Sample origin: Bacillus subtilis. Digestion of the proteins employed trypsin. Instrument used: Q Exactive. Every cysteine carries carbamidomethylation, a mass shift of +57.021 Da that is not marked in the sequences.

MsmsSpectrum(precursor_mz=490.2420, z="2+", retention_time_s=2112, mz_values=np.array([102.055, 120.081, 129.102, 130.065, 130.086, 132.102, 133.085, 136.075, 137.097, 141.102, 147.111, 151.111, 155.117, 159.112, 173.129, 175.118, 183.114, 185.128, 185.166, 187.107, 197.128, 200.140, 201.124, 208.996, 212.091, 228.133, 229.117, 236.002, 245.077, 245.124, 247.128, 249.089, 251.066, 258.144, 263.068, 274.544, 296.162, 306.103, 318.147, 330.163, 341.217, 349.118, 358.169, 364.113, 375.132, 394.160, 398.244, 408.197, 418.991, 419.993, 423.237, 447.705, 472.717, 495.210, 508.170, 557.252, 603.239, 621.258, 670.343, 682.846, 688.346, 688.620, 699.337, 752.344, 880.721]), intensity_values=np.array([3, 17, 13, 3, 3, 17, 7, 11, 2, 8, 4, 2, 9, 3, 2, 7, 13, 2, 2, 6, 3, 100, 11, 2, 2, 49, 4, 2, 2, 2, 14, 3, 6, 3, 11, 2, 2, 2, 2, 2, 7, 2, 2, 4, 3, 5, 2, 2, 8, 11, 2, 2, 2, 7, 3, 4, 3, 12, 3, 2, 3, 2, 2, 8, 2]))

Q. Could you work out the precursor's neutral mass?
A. Subtract 1.00728 from the m/z and multiply the result by 2: 978.469 Da.

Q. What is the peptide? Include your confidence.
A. NIIGSTM[+15.9949]DL
ID confidence: secure
Runners-up: none

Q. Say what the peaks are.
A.
200.140  a2
228.133  b2
132.102  y1
247.128  y2
621.258  y6-H2O
263.068  int M[+15.9949]D
752.344  y7
341.217  b3
495.210  y4
394.160  y3
364.113  int TM[+15.9949]D
229.117  y2-H2O
258.144  int IGS
688.346  y7-CH4SO
249.089  int TM[+15.9949]
330.163  y3-CH4SO
398.244  b4

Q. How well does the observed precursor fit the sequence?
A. The m/z calculates to 490.2419, so the error is +0.3 ppm.

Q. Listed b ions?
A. b2, b3 and b4.

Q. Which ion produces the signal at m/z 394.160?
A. m/z 394.160 is due to y3, that is, the last 3 residues (MDL), charge 1+.

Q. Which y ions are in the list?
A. y1, y2, y3, y4 and y7.